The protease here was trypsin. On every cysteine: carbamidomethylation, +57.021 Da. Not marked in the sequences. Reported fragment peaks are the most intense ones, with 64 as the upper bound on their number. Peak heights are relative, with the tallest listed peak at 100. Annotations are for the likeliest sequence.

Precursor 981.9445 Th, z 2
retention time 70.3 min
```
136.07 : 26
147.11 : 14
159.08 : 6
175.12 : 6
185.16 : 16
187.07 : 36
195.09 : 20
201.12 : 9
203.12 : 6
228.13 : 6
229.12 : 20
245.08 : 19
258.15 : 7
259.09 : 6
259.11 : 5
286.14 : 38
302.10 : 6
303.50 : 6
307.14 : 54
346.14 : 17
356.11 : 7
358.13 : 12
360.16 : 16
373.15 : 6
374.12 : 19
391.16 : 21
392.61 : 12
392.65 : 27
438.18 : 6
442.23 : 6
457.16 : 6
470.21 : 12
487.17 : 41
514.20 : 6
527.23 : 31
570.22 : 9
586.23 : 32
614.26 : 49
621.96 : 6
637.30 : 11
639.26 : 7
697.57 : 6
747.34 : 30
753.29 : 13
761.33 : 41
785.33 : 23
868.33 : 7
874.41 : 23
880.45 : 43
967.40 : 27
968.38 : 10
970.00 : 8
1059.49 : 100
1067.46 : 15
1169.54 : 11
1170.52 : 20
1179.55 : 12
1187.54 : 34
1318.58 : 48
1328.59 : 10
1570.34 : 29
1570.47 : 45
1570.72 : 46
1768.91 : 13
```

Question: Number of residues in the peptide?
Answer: The peptide is 17 residues long.

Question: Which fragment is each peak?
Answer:
  136.07 immonium Y
  147.11 y1
  159.08 a2
  187.07 b2
  201.12 internal-EV-CO
  229.12 internal-EV
  258.15 a3
  286.14 b3
  307.14 y2
  346.14 internal-VMD
  360.16 internal-EVM
  470.21 y3
  514.20 b5-H2O
  527.23 y4
  614.26 y5
  761.33 y6
  874.41 y7
  1059.49 y9
  1169.54 y10-H2O
  1170.52 y10-NH3
  1187.54 y10
  1318.58 y11

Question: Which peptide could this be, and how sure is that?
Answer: GEVMDLMQGQLFSGYCK, 99%